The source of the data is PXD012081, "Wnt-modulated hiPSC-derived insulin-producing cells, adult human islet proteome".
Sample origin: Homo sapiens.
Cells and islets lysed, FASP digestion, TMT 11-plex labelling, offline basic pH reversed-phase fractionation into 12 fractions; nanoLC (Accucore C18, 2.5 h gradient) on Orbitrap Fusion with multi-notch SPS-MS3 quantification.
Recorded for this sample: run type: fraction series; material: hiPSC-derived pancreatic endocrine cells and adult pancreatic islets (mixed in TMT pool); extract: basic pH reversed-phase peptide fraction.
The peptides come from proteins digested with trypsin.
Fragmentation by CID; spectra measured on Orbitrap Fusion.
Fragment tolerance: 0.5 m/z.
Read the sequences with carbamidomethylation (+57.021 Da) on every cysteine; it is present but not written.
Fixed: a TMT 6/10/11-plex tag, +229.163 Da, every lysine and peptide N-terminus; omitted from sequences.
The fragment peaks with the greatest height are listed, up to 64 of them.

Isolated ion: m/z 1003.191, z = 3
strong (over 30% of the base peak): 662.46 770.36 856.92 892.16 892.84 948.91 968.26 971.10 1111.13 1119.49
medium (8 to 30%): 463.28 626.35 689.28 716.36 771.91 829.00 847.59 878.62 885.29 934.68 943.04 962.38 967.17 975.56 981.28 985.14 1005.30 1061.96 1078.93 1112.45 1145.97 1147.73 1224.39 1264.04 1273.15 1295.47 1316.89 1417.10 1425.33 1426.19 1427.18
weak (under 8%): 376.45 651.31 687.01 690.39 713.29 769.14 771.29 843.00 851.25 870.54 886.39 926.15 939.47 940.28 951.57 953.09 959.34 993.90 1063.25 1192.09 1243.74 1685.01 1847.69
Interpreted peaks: 463.28 is y2 +SK, 626.35 is y3 +Y, 713.29 is y4 +S, 770.36 is y5 +G, 885.29 is y6 +D, 1224.39 is y9 +ILL, 843.00 is y13(2+), 1078.93 is y15(2+) +KD, 1243.74 is y18(2+) +EAE, 651.31 is b3 +YEE, 851.25 is b5 +AE, 662.46 is b7(2+) +KD, 856.92 is b10(2+) +CTQ, 892.16 is b11(2+) +A, 948.91 is b12(2+) +I, 1005.30 is b13(2+) +L, 1061.96 is b14(2+) +L, 1119.49 is b15(2+) +D, 1147.73 is b16(2+) +G, 1192.09 is b17(2+) +S, 1273.15 is b18(2+) +Y, 1316.89 is b19(2+) +S, 981.28 is y7-17, 1264.04 is b18-18(2+), 1295.47 is y10 or a7, 771.29 is y5 iso1, 886.39 is y6 iso1
Putative peptide: YEEAEKDCTQAILLDGSYSK, probability 0.99
Modified residues: only the fixed ones
Chemical formula: C123[13C]12H214N27[15N]3O44S
Theoretical neutral mass: 3006.5465 Da
Explained intensity: 53%
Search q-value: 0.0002
From protein: RNA polymerase II-associated protein 3 (RPAP3, Q9H6T3)